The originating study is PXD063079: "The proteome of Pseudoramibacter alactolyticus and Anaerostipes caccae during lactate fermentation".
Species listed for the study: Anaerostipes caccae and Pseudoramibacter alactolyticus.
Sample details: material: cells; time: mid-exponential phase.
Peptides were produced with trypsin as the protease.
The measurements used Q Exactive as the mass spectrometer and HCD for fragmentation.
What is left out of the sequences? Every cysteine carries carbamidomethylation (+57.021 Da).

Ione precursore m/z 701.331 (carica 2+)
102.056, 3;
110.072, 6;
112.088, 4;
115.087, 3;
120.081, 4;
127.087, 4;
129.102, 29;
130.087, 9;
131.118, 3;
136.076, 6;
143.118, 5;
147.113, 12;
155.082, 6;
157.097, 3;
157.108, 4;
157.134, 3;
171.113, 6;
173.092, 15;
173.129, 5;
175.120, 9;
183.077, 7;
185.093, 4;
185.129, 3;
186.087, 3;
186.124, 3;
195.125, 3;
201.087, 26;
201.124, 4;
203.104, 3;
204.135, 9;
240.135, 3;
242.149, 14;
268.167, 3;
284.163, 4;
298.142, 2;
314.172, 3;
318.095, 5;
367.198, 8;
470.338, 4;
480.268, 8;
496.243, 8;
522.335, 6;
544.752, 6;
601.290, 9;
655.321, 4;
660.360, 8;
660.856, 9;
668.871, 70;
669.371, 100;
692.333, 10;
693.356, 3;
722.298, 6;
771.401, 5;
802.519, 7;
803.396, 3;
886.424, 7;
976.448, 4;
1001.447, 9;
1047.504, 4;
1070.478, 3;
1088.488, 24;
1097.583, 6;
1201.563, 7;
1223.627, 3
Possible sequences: {"EALSDDFKEYGK": "99%"}
PTMs: none | Chemical formula: C62H92N14O23 | Calculated monoisotopic mass: 1400.6460 Da | Bond coverage: 9 of 11 | Protein's organism: Anaerostipes caccae | Order not fixed by the main ion series: E1-A2, F7-K8
Peaks accounted for: 102.06 a1; 120.08 imm(F); 129.10 y1-H2O; 130.09 y1-NH3; 136.08 imm(Y); 147.11 y1; 173.09 a2; 183.08 b2-H2O; 186.12 y2-H2O; 201.09 b2; 204.14 y2; 314.17 b3; 318.10 internal SDD; 367.20 y3; 496.24 y4; 544.75 y9(2+); 601.29 y10(2+); 692.33 prec-H2O(2+); 771.40 y6; 886.42 y7; 1001.45 y8; 1070.48 y9-H2O; 1088.49 y9; 1201.56 y10